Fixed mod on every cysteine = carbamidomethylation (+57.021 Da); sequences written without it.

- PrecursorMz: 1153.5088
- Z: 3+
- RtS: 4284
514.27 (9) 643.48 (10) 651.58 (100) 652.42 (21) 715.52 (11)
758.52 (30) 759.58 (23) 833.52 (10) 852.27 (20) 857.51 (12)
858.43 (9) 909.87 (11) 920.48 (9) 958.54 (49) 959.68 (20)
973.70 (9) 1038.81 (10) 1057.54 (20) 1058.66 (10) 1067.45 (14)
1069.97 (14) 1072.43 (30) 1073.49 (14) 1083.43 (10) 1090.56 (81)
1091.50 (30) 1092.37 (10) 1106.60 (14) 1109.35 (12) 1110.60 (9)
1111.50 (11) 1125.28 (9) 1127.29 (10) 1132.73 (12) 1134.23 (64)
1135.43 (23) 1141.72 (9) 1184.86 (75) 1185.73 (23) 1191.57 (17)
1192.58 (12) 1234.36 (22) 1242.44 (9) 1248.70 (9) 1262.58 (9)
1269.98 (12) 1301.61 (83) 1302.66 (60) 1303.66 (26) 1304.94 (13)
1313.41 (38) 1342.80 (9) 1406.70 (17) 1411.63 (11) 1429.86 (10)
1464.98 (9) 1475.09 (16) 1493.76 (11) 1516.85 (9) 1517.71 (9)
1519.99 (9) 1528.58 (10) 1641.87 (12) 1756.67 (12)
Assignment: SDGGSGADWSAVTSSQ[+0.9840]FDWSQPM[+15.9949]VTVDEEPLR, 40%; else SDGGSGADWSAVTSSQFDWSQ[+0.9840]PM[+15.9949]VTVDEEPLR, 20%; else SDGGSGADWSAVTSSQFDWSQPM[+15.9949]VTVDEEPLR as its M+1 isotope, 20%
Measured neutral mass: 3457.505 Da
Fragment matches for the first candidate:
514.27	y4 or b7-H2O
643.48	y5
651.58	y11^2+
715.52	y12^2+
758.52	y6
833.52	b9
857.51	y7
920.48	b10
958.54	y8
959.68	y8 isotope
1057.54	y9
1058.66	y9 isotope
1072.43	b12-H2O
1073.49	b12-H2O isotope
1090.56	b12
1091.50	b12 isotope
1134.23	y19^2+
1184.86	y20^2+
1191.57	b13
1192.58	b13 isotope
1301.61	y11 or b25^2+
1313.41	y23^2+
1406.70	y24^2+
1429.86	y12
1516.85	y13
1517.71	y13 isotope
1528.58	y27^2+ or b29-H2O^2+
1641.87	b17
1756.67	b18

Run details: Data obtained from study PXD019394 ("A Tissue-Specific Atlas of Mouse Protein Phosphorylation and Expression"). organism=Mus musculus. Sample conditions: run type: fraction series; material: brain; extract: whole proteome, in-gel tryptic digest; fraction: 2. Digested with trypsin. Precursors were fragmented using CID; instrument: LTQ Orbitrap. Fragment masses are of low resolution, good to about 0.5 m/z.